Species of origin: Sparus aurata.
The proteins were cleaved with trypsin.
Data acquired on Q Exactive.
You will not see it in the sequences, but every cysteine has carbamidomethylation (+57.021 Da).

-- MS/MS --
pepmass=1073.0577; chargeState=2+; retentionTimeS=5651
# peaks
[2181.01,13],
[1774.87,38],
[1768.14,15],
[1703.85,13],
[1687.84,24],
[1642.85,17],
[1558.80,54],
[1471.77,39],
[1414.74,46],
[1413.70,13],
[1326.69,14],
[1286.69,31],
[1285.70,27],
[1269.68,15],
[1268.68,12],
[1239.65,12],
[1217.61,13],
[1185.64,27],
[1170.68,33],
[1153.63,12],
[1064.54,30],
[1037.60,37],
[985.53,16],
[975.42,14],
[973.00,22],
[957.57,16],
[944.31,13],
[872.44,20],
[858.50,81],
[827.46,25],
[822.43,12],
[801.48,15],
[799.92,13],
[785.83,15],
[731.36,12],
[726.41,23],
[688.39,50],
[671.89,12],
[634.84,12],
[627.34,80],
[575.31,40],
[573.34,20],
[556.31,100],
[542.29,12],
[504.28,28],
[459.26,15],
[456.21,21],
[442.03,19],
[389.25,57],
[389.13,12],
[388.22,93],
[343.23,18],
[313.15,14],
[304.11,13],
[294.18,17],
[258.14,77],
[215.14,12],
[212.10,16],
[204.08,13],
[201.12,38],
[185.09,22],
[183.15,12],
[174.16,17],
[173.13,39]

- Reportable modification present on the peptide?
  No reportable modification.

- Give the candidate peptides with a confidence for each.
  {"SLGLSESGEDVNVGILADGGKK": "near certain"}

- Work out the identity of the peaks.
  173.13,a2+
201.12,b2+
258.14,b3+
304.11,int(SES)
389.13,int(SGED)
389.25,y4+
504.28,y5+
575.31,y6+
634.84,y13-NH3++
688.39,y7+
731.36,b8+
801.48,y8+
858.50,y9+
957.57,y10+
973.00,y20++
975.42,b10+
1064.54,precursor-NH3++
1170.68,y12+
1268.68,y13-NH3+
1269.68,y13-NH3+ M+1
1285.70,y13+
1414.74,y14+
1471.77,y15+
1558.80,y16+
1687.84,y17+
1774.87,y18+

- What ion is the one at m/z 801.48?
  Ion: y8+. m/z: 801.48. Corresponds to the last 8 residues (ILADGGKK), charge 1+.

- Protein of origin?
  Protein disulfide-isomerase A4 (PDIA4, A0A671WKI0), residues 459 to 480.

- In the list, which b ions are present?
  b2, b3, b8 and b10.